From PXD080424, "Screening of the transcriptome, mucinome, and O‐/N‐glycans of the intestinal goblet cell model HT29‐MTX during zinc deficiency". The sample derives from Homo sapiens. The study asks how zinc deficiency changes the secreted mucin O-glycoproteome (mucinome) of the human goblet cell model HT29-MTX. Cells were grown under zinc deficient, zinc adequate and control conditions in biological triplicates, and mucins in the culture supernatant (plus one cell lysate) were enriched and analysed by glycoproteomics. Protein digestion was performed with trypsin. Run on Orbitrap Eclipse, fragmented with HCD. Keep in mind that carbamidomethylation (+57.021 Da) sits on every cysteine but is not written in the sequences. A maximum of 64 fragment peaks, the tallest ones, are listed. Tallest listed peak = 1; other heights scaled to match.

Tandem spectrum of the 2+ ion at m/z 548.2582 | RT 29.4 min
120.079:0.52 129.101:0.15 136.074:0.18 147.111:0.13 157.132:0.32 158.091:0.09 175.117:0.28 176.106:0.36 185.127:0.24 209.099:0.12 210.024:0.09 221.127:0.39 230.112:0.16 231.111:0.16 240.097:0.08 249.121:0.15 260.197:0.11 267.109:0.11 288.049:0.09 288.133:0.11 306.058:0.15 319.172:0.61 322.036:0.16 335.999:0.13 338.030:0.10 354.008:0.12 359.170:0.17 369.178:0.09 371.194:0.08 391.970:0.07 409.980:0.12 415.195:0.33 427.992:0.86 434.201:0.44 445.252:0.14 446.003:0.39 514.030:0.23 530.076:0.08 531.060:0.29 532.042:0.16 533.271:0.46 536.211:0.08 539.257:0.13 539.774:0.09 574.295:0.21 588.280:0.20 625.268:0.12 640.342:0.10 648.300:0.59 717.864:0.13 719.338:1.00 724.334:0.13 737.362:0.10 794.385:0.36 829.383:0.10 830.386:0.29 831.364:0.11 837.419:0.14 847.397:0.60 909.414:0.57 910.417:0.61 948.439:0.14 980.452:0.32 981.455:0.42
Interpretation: FTQADVDSGR
Match probability: 0.99
Modified residues: none; Precursor error: +2.4 ppm; Backbone bonds with an ion: 8 of 9; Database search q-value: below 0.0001; Protein match: Chondroitin sulfate proteoglycan 4 (CSPG4, Q6UVK1); Protein positions: 1894-1903; Neutral mass: 1094.502 Da; Residues whose order the peaks leave open: S8-G9
Matched peaks:
120.079:0.52 [F immonium] 129.101:0.15 [?] 136.074:0.18 [?] 147.111:0.13 [?] 157.132:0.32 [?] 158.091:0.09 [y_1-NH3+] 175.117:0.28 [y_1+] 176.106:0.36 [?] 185.127:0.24 [?] 209.099:0.12 [?] 210.024:0.09 [?] 221.127:0.39 [a_2+] 230.112:0.16 [?] 231.111:0.16 [b_2-H2O+] 240.097:0.08 [?] 249.121:0.15 [b_2+] 260.197:0.11 [?] 267.109:0.11 [?] 288.049:0.09 [?] 288.133:0.11 [?] 306.058:0.15 [?] 319.172:0.61 [y_3+] 322.036:0.16 [?] 335.999:0.13 [?] 338.030:0.10 [?] 354.008:0.12 [?] 359.170:0.17 [b_3-H2O+] 369.178:0.09 [?] 371.194:0.08 [?] 391.970:0.07 [?] 409.980:0.12 [?] 415.195:0.33 [y_8-H2O++] 427.992:0.86 [?] 434.201:0.44 [y_4+] 445.252:0.14 [?] 446.003:0.39 [?] 514.030:0.23 [?] 530.076:0.08 [?] 531.060:0.29 [?] 532.042:0.16 [?] 533.271:0.46 [y_5+] 536.211:0.08 [?] 539.257:0.13 [prec-H2O++] 539.774:0.09 [?] 574.295:0.21 [?] 588.280:0.20 [?] 625.268:0.12 [?] 640.342:0.10 [?] 648.300:0.59 [y_6+] 717.864:0.13 [?] 719.338:1.00 [y_7+] 724.334:0.13 [?] 737.362:0.10 [?] 794.385:0.36 [?] 829.383:0.10 [y_8-H2O+] 830.386:0.29 [?] 831.364:0.11 [?] 837.419:0.14 [?] 847.397:0.60 [y_8+] 909.414:0.57 [?] 910.417:0.61 [?] 948.439:0.14 [y_9+] 980.452:0.32 [?] 981.455:0.42 [?]
Likely interfering peptide: IADGYEQAAR [z=2] - b_2+ (185.13); y_4+ (445.25); y_5+ (574.30); y_6+ (737.36); y_7+ (794.39); y_8+ (909.41); y_9+ (980.45)